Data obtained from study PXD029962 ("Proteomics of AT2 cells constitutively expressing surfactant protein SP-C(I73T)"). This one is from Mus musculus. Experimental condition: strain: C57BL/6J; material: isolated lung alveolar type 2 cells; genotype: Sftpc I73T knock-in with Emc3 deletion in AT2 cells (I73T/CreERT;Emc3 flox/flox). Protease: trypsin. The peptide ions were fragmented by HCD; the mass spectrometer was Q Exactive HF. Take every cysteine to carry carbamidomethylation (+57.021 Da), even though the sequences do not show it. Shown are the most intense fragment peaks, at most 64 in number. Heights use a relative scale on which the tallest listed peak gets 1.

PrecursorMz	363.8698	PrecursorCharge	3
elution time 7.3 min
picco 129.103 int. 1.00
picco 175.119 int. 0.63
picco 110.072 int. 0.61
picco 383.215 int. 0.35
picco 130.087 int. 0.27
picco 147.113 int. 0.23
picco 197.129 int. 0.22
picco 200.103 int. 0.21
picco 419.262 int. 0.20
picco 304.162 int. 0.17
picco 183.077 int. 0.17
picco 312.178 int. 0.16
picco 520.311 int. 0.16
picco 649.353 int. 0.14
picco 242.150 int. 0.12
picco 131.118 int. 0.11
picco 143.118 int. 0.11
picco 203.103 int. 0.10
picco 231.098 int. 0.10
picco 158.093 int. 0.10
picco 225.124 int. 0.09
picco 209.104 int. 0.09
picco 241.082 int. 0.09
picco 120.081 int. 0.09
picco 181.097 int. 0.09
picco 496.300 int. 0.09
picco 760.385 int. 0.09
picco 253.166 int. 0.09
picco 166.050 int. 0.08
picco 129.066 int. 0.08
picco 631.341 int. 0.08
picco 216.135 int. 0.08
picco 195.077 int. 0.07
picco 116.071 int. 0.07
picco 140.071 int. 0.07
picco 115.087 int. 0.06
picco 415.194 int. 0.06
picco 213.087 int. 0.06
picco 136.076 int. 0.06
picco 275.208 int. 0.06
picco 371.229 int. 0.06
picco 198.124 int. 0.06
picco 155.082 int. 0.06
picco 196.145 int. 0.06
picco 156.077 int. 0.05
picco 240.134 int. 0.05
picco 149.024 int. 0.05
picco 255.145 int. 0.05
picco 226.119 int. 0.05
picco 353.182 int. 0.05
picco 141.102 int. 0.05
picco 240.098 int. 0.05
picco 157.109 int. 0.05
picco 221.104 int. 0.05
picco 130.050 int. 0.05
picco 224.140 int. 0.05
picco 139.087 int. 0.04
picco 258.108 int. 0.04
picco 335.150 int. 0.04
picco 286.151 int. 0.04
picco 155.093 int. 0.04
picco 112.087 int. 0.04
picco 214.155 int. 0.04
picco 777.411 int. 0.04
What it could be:
- AQLQETGSKK: very high
Chemical formula: C45H80N14O17
Precursor error: +4.6 ppm
Matched intensity: 34%
Backbone bonds with an ion: 7 of 9
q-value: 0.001
Species: Mus musculus
Peaks accounted for:
129.103	y1-H2O
130.087	y1-NH3
147.113	y1
183.077	b2-NH3
200.103	b2
275.208	y2
419.262	y4
520.311	y5
631.341	y6-H2O
649.353	y6
760.385	y7-NH3
777.411	y7